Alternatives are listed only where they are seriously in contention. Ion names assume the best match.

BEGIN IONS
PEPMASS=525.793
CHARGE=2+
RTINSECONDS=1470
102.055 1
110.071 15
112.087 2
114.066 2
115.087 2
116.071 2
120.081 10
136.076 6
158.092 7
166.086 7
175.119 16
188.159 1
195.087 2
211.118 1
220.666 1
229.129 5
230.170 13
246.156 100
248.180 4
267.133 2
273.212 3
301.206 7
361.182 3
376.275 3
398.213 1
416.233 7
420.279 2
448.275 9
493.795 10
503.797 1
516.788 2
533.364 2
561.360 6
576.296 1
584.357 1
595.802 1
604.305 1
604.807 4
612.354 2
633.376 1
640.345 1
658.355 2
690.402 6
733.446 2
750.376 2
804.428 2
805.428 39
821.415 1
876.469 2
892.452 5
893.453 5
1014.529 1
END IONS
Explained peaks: y1+ +R (175.119), y2+ +A (246.156), y3+ +D (361.182), y6+ +FIE (750.376), b1+ +[TMT6plex]-A (301.206), b2+ +F (448.275), b3+ +I (561.360), b4+ +E (690.402), b5+ +D (805.428), b6+ +A (876.469), y1-NH3+ (158.092), y2-NH3+ (229.129), a1+ (273.212), a2+ (420.279), a3+ (533.364), precursor-H2O++ (516.788), E immonium (102.055), R-NH3 immonium (112.087), F immonium (120.081), tag ion (230.170)
Top candidate: [TMT6plex]-AFIEDAR
Match confidence: 99%
Could also be: nothing close
Modifications: a TMT 6/10/11-plex tag on the N-terminus | Bonds covered: 6 of 6

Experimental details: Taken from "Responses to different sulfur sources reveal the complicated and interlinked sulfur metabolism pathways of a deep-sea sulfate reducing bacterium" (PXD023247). The origin of the sample is Oceanidesulfovibrio marinus. Sample conditions: run type: fraction series; strain: CS1; material: cells. Digestion: trypsin. Instrument and fragmentation method: Q Exactive Plus, HCD.